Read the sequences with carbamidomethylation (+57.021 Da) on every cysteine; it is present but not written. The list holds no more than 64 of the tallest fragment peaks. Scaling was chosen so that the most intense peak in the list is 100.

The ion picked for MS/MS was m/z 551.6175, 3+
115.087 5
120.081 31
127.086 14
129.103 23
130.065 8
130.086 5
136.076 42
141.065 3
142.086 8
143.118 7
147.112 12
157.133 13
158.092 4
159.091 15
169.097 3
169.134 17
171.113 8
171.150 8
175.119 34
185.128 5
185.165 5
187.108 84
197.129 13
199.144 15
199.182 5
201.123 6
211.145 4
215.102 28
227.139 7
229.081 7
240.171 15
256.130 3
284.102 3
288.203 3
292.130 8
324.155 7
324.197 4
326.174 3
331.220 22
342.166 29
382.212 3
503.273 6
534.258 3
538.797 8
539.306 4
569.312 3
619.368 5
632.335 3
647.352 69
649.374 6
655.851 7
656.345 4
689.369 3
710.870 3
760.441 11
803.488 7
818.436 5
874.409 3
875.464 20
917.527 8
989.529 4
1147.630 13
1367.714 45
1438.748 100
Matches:
1) DVAGYAAGLELFDRR: near certain
Formula: C73H113N21O23; Theoretical neutral mass: 1651.8318 Da; Mass error: -0.7 ppm; Intensity explained: 52%; Order taken from the database: D1-V2, G8-D13
Explained peaks: y1 (175.119), y2 (331.220), y8 2+ (503.273), y9 2+ (538.797), y10 (1147.630), y11 2+ (655.851), y12 (1367.714), y13 (1438.748), b2 (215.102), y1-NH3 (158.092), y5-NH3 (689.369), y13-H2O 2+ (710.870), a2 (187.108), internal VA-CO (143.118), internal VA (171.113), internal AGY (292.130), imm F (120.081), imm Y (136.076)

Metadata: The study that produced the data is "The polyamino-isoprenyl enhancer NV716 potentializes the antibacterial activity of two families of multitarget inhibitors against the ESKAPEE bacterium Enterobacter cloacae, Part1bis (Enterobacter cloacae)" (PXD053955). The biological material was derived from Enterobacter cloacae. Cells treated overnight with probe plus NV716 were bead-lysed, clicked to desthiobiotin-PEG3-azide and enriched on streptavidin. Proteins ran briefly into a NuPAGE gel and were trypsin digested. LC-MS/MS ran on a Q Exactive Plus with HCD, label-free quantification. Sample details: strain: ATCC 23355; material: cell lysate; extract: streptavidin enrichment of click-labelled proteins. Enzymatic digestion was performed using trypsin. The mass spectrometer used for acquisition was Q Exactive Plus. Charge deconvolution was applied to those fragments whose charge was readable.